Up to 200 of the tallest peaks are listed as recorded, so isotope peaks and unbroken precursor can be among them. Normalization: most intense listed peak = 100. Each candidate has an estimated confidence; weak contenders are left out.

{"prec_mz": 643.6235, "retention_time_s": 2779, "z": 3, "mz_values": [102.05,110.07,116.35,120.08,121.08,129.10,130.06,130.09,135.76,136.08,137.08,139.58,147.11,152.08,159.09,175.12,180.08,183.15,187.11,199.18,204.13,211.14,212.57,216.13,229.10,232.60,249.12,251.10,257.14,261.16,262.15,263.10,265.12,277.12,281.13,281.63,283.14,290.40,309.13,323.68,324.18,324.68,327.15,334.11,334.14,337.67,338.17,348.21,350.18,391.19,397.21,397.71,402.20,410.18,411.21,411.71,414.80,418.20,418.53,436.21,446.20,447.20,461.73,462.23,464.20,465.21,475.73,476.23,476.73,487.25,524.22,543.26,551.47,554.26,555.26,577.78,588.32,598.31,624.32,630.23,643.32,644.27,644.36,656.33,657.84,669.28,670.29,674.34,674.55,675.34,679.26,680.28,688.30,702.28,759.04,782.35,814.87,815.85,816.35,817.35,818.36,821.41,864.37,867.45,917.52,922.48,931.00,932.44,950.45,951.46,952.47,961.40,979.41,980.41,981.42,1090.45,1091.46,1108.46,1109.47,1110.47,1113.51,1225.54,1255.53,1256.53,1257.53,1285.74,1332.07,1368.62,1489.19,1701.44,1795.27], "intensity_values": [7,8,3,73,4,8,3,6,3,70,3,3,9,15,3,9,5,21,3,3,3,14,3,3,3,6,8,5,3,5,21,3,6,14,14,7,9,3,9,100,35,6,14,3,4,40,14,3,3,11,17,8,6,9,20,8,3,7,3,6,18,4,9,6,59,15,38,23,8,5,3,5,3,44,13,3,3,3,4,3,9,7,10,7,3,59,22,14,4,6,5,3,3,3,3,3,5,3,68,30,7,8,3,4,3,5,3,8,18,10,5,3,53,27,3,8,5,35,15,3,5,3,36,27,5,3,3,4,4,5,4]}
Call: [+42.0106]-HFHPLFEYFDYESR (0.99)
Chemical formula: C93H117N21O25 | Precursor mass error: -2.2 ppm | Backbone bonds with an ion: 13 of 13 | Taxon: Homo sapiens | Observed mass: 1927.849 Da | Stretches of unproven order: none
Annotation:
Imm-F: 120.08
Imm-Y: 136.08
y6: 816.35
y5: 669.28
b3: 464.20
y7: 979.41
y4: 554.26
b5++: 337.67
b7++: 475.73
y9: 1255.53
y8: 1108.46
y6 isotope: 817.35
y7 isotope: 980.41
y9 isotope: 1256.53
b7++ isotope: 476.23
y5 isotope: 670.29
int PL-CO: 183.15
y2: 262.15
b6++: 411.21
b7: 950.45
b3-H2O: 446.20
y8 isotope: 1109.47
b3 isotope: 465.21
a1: 152.08
b4++: 281.13
b5++ isotope: 338.17
int PL: 211.14
b2: 327.15
b5: 674.34
int FE: 277.12
y4 isotope: 555.26
y3: 391.19
b7 isotope: 951.46
b2-H2O: 309.13
y1: 175.12
b6++ isotope: 411.71
Imm-H: 110.07
y8-H2O: 1090.45
int FE-CO: 249.12
b7-H2O: 932.44
b6: 821.41
b7++ 2nd isotope: 476.73
b5-H2O: 656.33
b4++ isotope: 281.63
Imm-E: 102.05
y6 2nd isotope: 818.36
a3: 436.21
b3++: 232.60
b6-H2O++: 402.20
b7 2nd isotope: 952.47
b1: 180.08
b8: 1113.51
y9 2nd isotope: 1257.53
Imm-F isotope: 121.08
b3-H2O isotope: 447.20
y10: 1368.62
y7 2nd isotope: 981.42
y8 2nd isotope: 1110.47
y7-H2O: 961.40
b10++: 688.30
Imm-Y isotope: 137.08
int FD: 263.10

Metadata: The sample was prepared from Homo sapiens. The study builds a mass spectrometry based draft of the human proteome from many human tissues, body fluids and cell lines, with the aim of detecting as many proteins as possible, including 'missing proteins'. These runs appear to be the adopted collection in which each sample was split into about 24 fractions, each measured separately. Digestion protease: trypsin. Peptide fragmentation: HCD.